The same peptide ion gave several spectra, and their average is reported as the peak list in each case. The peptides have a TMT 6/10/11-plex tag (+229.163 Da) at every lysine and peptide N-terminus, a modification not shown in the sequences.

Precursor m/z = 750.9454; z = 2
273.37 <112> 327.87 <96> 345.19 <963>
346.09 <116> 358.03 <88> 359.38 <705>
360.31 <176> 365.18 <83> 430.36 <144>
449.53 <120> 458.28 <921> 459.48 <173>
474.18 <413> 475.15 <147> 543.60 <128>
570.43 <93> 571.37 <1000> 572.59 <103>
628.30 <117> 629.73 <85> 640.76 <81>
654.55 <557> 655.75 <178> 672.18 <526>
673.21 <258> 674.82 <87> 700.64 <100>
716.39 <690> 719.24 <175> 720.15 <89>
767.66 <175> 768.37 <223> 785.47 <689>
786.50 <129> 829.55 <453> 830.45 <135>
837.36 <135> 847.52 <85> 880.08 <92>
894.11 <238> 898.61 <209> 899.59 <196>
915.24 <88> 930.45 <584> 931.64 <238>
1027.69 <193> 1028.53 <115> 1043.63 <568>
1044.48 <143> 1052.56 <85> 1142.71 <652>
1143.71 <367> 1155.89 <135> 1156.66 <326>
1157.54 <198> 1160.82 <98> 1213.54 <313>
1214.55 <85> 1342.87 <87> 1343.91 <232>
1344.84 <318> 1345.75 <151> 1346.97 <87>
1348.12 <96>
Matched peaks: 359.38 y3 | 474.18 y4 | 716.39 y6 | 829.55 y7 | 930.45 y8 | 1043.63 y9 | 1156.66 y10 | 345.19 b1 | 458.28 b2 | 571.37 b3 | 785.47 b5 | 898.61 b6 | 1027.69 b7 | 1142.71 b8 | 1213.54 b9 | 430.36 a2 | 360.31 y3 13C | 475.15 y4 13C | 786.50 b5 13C | 830.45 y7 13C | 931.64 y8 13C | 1028.53 b7 13C | 1044.48 y9 13C | 1143.71 b8 13C | 1157.54 y10 13C | 1214.55 b9 13C
Peptide matches:
1. DLITILEDAIR (very strong, 99%)
Molecular formula: C64[13C]4H118N15[15N]O21
Calculated monoisotopic mass: 1499.8762 Da
Share of listed intensity explained: 64%

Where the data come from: The sample material stems from Zea mays. Dissociation method: CID. Fragment m/z values are accurate only to about 0.5.